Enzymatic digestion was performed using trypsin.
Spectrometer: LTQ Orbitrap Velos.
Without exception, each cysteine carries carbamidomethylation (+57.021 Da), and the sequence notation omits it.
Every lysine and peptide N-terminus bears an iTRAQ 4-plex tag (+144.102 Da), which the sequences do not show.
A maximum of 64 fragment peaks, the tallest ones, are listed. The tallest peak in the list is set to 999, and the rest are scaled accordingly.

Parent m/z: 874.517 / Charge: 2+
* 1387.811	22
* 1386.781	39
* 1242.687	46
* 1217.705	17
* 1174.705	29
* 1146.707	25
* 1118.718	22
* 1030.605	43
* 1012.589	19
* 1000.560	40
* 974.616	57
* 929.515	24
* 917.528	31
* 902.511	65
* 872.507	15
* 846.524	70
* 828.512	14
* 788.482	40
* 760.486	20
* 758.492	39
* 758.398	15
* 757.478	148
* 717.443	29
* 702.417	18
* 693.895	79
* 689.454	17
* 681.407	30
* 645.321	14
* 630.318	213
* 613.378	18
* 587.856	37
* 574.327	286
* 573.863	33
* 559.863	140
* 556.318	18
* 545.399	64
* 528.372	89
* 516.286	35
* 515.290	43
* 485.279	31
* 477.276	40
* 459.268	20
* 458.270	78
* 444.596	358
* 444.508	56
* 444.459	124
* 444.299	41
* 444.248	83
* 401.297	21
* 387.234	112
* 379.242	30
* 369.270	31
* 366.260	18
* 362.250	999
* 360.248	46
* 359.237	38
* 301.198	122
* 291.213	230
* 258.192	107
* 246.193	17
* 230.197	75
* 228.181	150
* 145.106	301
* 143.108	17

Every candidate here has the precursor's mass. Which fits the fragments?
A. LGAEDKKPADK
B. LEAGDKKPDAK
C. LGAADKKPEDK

B, peptide LEAGDKKPDAK.

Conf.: 0.99
Assignments: a1 at 230.197; b1 at 258.192; y1 at 291.213; a2 at 359.237; y2 at 362.250; b2 at 387.234; b3 at 458.270; y3-H2O at 459.268; y3 at 477.276; internal-KPD at 485.279; b4 at 515.290; internal-AGDK at 516.286; internal-KK at 545.399; y4-H2O at 556.318; y6++ at 559.863; y4 at 574.327; b7++ at 587.856; b5 at 630.318; y9++ at 681.407; b9++ at 693.895; internal-GDKK at 717.443; internal-DKKP at 757.478; y5-H2O at 828.512; y5 at 846.524; b6 at 902.511; y6 at 1118.718; a7 at 1146.707; b7 at 1174.705; b9 at 1386.781